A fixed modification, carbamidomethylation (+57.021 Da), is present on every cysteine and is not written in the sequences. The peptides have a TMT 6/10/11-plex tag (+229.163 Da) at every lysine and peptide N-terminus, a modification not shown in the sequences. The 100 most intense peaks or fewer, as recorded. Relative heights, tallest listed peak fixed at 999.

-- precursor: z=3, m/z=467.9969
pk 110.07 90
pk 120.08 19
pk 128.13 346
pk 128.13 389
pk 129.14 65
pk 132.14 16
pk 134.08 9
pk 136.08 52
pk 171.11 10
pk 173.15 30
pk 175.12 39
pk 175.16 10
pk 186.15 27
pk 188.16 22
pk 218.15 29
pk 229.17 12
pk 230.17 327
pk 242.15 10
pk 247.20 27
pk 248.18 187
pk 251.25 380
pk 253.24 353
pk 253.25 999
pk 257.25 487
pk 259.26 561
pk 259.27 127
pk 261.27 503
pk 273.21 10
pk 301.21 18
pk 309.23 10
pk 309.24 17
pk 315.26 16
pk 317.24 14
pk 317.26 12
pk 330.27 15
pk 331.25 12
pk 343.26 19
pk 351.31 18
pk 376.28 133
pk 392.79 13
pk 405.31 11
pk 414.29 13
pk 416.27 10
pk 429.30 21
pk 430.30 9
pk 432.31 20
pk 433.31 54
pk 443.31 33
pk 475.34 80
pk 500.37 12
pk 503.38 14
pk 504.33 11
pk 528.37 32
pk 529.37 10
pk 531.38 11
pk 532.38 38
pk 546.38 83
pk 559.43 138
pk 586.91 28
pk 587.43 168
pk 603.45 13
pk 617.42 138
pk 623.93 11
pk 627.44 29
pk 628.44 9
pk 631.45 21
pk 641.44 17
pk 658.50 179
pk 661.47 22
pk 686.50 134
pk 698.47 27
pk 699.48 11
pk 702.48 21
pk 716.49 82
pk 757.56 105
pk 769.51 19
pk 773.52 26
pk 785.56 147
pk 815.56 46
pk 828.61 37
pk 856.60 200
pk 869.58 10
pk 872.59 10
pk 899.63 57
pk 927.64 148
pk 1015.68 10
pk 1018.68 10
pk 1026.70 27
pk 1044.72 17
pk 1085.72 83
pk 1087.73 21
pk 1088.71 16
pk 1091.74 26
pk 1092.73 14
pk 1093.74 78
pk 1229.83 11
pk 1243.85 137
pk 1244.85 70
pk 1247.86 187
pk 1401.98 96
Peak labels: 128.13 is tag reporter | 128.13 is tag reporter | 129.14 is tag reporter | 230.17 is whole tag | 242.15 is internal-VAA | 376.28 is y1+ | 475.34 is y2+ | 528.37 is y3-H2O+ | 546.38 is y3+ | 559.43 is a1+ | 587.43 is b1+ | 617.42 is y4+ | 658.50 is a2+ | 686.50 is b2+ | 716.49 is y5+ | 785.56 is b3+ | 815.56 is y6+ | 828.61 is a4+ | 856.60 is b4+ | 927.64 is b5+ | 1026.70 is b6+ | 1401.98 is p+
Possible peptides:
* KVVAAVK, 90%
Modified residues: only the fixed ones
Chemical formula: C57[13C]12H123N12[15N]3O14
Monoisotopic mass: 1400.9688 Da
Explained intensity: 35%
Bond coverage: 6 of 6
Protein match: Isoleucine--tRNA ligase, cytoplasmic (MGAL_10B019699, A0A8B6DZ60)
Location: 910-916
Precursor neutral mass: 1400.969 Da
Residues the ladder does not order: none

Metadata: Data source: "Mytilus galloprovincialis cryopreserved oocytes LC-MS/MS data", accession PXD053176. organism=Mytilus galloprovincialis. Conditions of this sample: material: oocytes; multiplexed conditions: seawater control, DMSO 1.5 M, ethylene glycol 1.5 M, each cryoprotectant with flash freezing or monitored slow freezing; fraction: 8. Protease: trypsin. Acquisition instrument: LTQ Orbitrap Elite.